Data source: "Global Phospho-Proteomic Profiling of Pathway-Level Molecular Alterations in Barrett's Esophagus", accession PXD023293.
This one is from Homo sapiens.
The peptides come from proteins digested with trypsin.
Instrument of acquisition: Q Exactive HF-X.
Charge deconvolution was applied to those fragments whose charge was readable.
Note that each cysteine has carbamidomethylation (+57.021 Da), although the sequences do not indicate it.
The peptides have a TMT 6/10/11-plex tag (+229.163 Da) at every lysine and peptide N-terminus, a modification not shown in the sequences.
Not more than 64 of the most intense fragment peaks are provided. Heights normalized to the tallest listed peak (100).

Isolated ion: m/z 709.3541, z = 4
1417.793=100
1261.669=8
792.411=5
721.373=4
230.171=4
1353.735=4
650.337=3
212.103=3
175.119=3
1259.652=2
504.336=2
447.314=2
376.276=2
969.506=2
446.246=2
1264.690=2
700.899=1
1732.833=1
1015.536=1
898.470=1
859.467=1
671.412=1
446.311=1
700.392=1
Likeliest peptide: YQEAAPNVAN[Deamidated]NTGPHAASCFGAK
Certainty: possible, 40%
Other possibilities: YQEAAPNVANN[Deamidated]TGPHAASCFGAK [unlikely, 35%]; YQEAAPN[Deamidated]VANNTGPHAASCFGAK [unlikely, 10%]
Source protein: Catenin delta-1 (CTNND1, O60716)
Location: 600-622
Observed mass: 2833.387 Da
Marked peaks, assuming the first:
- whole tag, 230.171
- y1, 376.276
- y2, 447.314
- y3, 504.336
- b3, 650.337
- b4, 721.373
- b5, 792.411
- y6, 898.470
- y7, 969.506
- y15, 1732.833